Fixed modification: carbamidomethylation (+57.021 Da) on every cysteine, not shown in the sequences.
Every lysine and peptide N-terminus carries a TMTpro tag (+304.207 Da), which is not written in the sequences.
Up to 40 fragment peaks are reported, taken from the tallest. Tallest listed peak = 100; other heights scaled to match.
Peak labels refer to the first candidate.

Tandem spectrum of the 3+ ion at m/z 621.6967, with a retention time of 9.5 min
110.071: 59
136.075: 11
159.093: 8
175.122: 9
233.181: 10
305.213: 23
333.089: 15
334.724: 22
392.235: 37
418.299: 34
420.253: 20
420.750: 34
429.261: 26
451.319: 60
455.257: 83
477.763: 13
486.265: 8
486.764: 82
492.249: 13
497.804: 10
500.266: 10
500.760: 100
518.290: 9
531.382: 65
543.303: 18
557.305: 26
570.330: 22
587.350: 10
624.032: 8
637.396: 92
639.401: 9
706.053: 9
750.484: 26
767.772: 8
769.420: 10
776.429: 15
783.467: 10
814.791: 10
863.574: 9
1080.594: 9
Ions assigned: immonium H (110.071), immonium W (159.093), whole tag (305.213), internal-DGC (333.089), b3(2+) (334.724), b4(2+) (392.235), b1 (418.299), b5(2+) (420.750), y1 (451.319), b6(2+) (500.760), b2 (531.382), b7(2+) (557.305), y2 (637.396), y3 (750.484), b4 (783.467), y4 (863.574)
ID: LIHDGCLLWK
Conf.: near certain, 99%
Mods: only the fixed ones
Chemical formula: C74[13C]14H141N17[15N]4O20S
Precursor mass error: -2.7 ppm
Intensity explained: 59%
Cleavages seen: 9 of 9
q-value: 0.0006
Taxon: Homo sapiens
Measured neutral mass: 1862.068 Da
Order taken from the database: none

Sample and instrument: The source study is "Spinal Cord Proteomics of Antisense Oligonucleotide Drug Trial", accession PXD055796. The biological source of the sample is Homo sapiens. Post-mortem spinal cord tissue from C9orf72 ALS patients treated with the antisense oligonucleotide BIIB078, untreated C9orf72 ALS cases and controls was profiled by global proteomics to assess target engagement and proteome changes. Samples were TMT-multiplexed in two batches, each fractionated offline by high-pH reversed-phase chromatography. Sample details: run type: fraction series; material: spinal cord tissue; extract: high-pH reversed-phase peptide fraction; fraction: 25. Proteolytic enzyme: trypsin. MS/MS on Orbitrap Astral, fragmentation by HCD.